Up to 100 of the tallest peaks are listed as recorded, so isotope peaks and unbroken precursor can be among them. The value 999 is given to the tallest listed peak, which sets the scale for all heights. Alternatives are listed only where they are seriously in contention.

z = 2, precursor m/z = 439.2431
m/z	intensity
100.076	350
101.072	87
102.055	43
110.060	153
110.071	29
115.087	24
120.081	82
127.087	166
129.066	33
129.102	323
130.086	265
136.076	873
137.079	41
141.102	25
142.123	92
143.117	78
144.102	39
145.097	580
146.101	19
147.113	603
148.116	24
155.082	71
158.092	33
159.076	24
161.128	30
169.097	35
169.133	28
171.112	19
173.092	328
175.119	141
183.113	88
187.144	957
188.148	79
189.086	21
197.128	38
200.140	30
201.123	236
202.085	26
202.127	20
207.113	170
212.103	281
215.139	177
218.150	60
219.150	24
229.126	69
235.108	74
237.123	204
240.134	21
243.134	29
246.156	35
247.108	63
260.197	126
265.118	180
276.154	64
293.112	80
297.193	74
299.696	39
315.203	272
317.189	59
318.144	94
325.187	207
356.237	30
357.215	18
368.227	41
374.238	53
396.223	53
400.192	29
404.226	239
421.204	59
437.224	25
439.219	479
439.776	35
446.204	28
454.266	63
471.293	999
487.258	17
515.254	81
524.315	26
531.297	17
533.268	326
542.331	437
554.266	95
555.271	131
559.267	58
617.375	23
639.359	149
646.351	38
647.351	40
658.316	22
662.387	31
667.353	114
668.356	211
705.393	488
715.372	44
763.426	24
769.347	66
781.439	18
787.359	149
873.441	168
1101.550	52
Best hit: ATYAPNIK [confident, 99%]
Molecular formula: C40H64N10O12 | Precursor error: +1.3 ppm | Share of listed intensity explained: 42% | Backbone bonds with an ion: 6 of 7 | Protein match: Methionyl-tRNA formyltransferase (fmt, P94463) | Observed mass: 876.472 Da | Residues the ladder does not order: A1-T2
Fragment matches: 471.293 -> y4, 136.076 -> Y immonium, 147.113 -> y1, 145.097 -> a2, 705.393 -> y6, 542.331 -> y5, 173.092 -> b2, 129.102 -> y1-H2O, 130.086 -> y1-NH3, 325.187 -> int(PNI), 260.197 -> y2, 318.144 -> b3-H2O, 155.082 -> b2-H2O, 454.266 -> y4-NH3, 396.223 -> int(APNI), 374.238 -> y3, 137.079 -> Y immonium isotope, 446.204 -> int(YAPN), 148.116 -> y1 isotope, 146.101 -> a2 isotope, 357.215 -> y3-NH3

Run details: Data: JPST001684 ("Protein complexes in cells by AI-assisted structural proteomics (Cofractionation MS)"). Source organism: Bacillus subtilis subsp. subtilis str. 168. Conditions of this sample: strain: 168. The digestion used trypsin. Acquisition was done on Q Exactive.